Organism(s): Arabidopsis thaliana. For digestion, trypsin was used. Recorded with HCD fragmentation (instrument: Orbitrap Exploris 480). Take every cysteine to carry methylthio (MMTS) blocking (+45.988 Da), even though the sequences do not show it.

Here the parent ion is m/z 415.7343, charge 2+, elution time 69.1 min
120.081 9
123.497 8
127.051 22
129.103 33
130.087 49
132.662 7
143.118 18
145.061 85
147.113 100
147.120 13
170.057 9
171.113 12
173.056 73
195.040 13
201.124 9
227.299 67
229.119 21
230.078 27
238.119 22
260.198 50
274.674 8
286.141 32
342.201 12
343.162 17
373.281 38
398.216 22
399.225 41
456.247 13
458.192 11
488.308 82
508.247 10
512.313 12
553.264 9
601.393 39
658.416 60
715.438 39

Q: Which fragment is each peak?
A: 147.113 is y(1) +K; 260.198 is y(2) +I; 373.281 is y(3) +L; 488.308 is y(4) +D; 601.393 is y(5) +L; 658.416 is y(6) +G; 715.438 is y(7) +G; 173.056 is b(2) +DG; 230.078 is b(3) +G; 343.162 is b(4) +L; 458.192 is b(5) +D; 129.103 is y(1)-18; 130.087 is y(1)-17; 553.264 is b(6)-18; 145.061 is a(2); 143.118 is int(GL-28); 171.113 is int(GL); 201.124 is int(LD-28); 229.119 is int(LD); 286.141 is int(GLD); 342.201 is int(LDL); 399.225 is int(GLDL)

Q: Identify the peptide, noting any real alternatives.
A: DGGLDLIK (prob. 99%)

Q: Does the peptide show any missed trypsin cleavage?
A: Count: 0.

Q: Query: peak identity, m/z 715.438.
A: The ion y(7) gives the peak at m/z 715.438; it corresponds to the last 7 residues (GGLDLIK), charge 1+.

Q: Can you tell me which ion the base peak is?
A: Identity of m/z 147.113: y(1) - the last residue (K), charge 1+.

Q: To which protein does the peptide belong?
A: Glutamine synthetase cytosolic isozyme 1-5 (GLN1-5, Q8GXW5), residues 260 to 267 (not unique: other genes encoding it, 3).